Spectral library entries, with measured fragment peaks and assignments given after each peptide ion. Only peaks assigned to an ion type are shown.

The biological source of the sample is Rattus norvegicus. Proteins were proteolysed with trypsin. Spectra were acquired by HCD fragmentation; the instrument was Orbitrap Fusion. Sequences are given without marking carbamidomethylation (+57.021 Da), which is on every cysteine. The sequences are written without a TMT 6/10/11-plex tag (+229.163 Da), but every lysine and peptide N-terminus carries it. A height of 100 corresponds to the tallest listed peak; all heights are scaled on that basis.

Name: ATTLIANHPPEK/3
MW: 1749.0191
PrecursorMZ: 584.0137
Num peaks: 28
224.114 3 int. NH-CO
230.170 68 cleaved tag
235.119 8 int. HP
252.109 3 int. NH
273.212 8 a1
301.207 13 b1
301.689 36 y3 2+
324.155 3 int. PPE
350.216 21 y4 2+
374.260 4 a2
376.276 54 y1
402.255 18 b2
409.740 2 y5-H2O 2+
475.308 7 a3
485.292 11 b3-H2O
487.308 5 y2-H2O
503.303 59 b3
505.319 34 y2
588.392 20 a4
598.377 13 b4-H2O
602.372 100 y3
616.387 92 b4
699.424 53 y4
701.477 8 a5
729.471 50 b5
800.508 35 b6
886.557 5 a7
914.551 24 b7
Est. probability: 0.99

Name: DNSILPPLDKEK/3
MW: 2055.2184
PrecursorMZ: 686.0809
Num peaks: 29
230.170 100 cleaved tag
315.166 5 int. NSI
345.197 22 b1
376.276 37 y1
423.224 11 int. PPLD
431.246 7 a2
431.792 57 y3 2+
459.240 17 b2
487.308 6 y2-H2O
505.319 16 y2
518.277 25 a3
528.262 12 b3-H2O
546.273 86 b3
594.375 20 y6 2+
631.362 44 a4
633.895 5 y7-H2O 2+
641.346 8 b4-H2O
642.901 66 y7 2+
659.357 90 b4
680.410 7 prec-NH3 3+
699.443 7 y8 2+
744.446 15 a5
772.440 77 b5
862.577 16 y3
909.524 8 int. PPLDKE
977.604 12 y4
1187.740 24 y6
1194.655 5 b9
1284.792 30 y7
Est. probability: 0.99

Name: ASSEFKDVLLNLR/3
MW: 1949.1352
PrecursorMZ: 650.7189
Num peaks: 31
120.081 37 imm. F
158.092 7 y1-NH3
175.119 29 y1
200.139 8 int. LN-CO
228.134 6 int. LN
230.170 67 cleaved tag
271.176 5 y2-NH3
273.212 8 a1
288.203 7 y2
301.207 11 b1
385.220 8 y3-NH3
388.240 7 b2
402.246 6 y3
515.330 7 y4
554.825 6 b6 2+
576.320 7 a4
604.315 17 b4
612.338 100 b7 2+
620.361 5 int. FKD
628.414 8 y5
661.872 51 b8 2+
673.922 10 y9 2+
718.414 37 b9 2+
723.390 4 a5
727.483 44 y6
751.383 7 b5
774.956 10 b10 2+
781.959 5 y11 2+
825.477 13 y12 2+
831.978 15 b11 2+
842.509 11 y7
Est. probability: 0.99

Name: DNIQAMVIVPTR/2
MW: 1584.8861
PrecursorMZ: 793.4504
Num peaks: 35
158.092 9 y1-NH3
175.119 56 y1
230.170 100 cleaved tag
259.140 20 y2-NH3
302.153 13 int. AMV
313.187 15 int. IQA
331.143 16 int. QAM
345.197 53 b1
356.193 52 y3-NH3
373.220 51 y3
415.237 7 int. AMVI
427.230 11 int. NIQA
430.212 13 int. QAMV
431.245 38 a2
455.261 7 y4-NH3
459.240 82 b2
472.288 17 y4
544.330 42 a3
572.324 50 b3
585.372 13 y5
672.388 12 a4
684.441 12 y6
700.383 54 b4
743.429 13 a5
771.420 95 b5
815.482 13 y7
874.467 15 a6
886.518 22 y8
902.461 96 b6
973.534 9 a7
1001.529 54 b7
1014.577 28 y9
1114.612 18 b8
1127.660 11 y10
1241.704 37 y11
Est. probability: 0.99

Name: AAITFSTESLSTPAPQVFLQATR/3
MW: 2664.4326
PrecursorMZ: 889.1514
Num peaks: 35
120.081 73 imm. F
158.092 10 y1-NH3
175.119 28 y1
198.124 12 int. PQ-CO
201.123 9 int. SL
226.119 49 int. PQ
230.170 100 cleaved tag
273.212 10 a1
301.208 23 b1
325.187 35 int. PQV
347.203 9 y3
372.246 45 b2
394.209 12 int. PAPQ
457.336 11 a3
472.255 16 int. PQVF
475.263 9 y4
485.329 82 b3
568.367 42 b4-H2O
586.377 92 b4
588.346 10 y5
705.450 14 a5
715.432 12 b5-H2O
733.445 36 b5
735.416 18 y6
802.466 19 b6-H2O
820.479 29 b6
834.484 9 y7
903.517 13 b7-H2O
945.513 8 y8-NH3
962.542 13 y8
1050.569 10 b8
1059.594 38 y9
1119.589 18 b9-H2O
1130.627 11 y10
1227.685 58 y11
Est. probability: 0.99